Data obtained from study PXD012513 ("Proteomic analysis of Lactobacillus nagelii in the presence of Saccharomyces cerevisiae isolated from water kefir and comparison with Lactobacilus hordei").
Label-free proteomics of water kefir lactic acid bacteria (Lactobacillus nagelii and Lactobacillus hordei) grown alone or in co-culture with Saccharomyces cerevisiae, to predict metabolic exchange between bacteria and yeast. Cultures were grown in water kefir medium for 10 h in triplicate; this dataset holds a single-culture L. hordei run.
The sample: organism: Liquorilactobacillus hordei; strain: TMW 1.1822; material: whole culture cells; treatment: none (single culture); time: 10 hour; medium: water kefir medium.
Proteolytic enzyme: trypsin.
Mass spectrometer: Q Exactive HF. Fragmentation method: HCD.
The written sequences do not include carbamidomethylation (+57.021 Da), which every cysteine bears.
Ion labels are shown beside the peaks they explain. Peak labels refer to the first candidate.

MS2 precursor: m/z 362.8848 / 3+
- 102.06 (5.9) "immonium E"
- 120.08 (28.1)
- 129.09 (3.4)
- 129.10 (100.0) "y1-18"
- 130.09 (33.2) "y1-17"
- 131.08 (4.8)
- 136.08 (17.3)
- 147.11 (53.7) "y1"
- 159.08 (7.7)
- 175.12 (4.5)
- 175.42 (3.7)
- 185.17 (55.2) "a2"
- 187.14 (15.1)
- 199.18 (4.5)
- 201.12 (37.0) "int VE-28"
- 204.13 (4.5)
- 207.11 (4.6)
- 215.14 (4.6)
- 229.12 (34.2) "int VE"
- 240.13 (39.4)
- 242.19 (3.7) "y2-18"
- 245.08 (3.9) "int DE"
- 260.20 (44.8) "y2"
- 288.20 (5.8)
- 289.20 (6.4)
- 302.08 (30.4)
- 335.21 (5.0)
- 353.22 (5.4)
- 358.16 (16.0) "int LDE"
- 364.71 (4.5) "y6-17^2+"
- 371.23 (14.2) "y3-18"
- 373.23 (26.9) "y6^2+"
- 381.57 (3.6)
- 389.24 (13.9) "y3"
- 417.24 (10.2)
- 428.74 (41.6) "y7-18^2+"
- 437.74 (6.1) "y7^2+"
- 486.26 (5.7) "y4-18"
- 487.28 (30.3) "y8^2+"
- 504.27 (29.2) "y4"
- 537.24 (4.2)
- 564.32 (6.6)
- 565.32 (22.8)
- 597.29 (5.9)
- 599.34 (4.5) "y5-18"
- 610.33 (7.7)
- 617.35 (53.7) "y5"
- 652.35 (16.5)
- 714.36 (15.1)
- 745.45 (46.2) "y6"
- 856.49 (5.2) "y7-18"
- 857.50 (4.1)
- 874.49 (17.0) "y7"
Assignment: IVEKLDEIK, 99%
Calculated mass: 1085.6332 Da | Error: -0.6 ppm | Explained intensity: 70% | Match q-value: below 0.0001 | From protein: Acetate kinase (ackA, A0A3Q8C9Y6) | Residues: 75-83 | Organism: Liquorilactobacillus hordei | Order taken from the database: none